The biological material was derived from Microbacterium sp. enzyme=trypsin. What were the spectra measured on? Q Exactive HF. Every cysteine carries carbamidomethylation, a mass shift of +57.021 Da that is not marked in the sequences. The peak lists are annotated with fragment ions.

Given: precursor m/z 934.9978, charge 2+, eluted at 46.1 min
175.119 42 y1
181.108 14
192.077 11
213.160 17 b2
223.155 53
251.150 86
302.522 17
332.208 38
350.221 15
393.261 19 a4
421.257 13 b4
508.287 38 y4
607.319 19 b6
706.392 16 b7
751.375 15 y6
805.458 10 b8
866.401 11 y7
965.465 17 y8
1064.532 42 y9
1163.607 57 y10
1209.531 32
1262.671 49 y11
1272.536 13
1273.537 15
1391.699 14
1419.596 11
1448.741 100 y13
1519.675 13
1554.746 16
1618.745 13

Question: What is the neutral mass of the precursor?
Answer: First m/z − 1.00728, then × 2: 1867.981 Da.

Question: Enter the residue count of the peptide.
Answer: 17 residues in total.

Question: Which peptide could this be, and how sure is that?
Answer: VIAHGEVVVVDQDYAVR
Probability: 0.99

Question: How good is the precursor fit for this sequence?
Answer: m/z (calc) = 934.9969; error = +1.0 ppm.

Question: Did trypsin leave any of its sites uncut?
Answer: There are none.

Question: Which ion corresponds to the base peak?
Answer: m/z 1448.741: y13, the last 13 residues (GEVVVVDQDYAVR), charge 1+.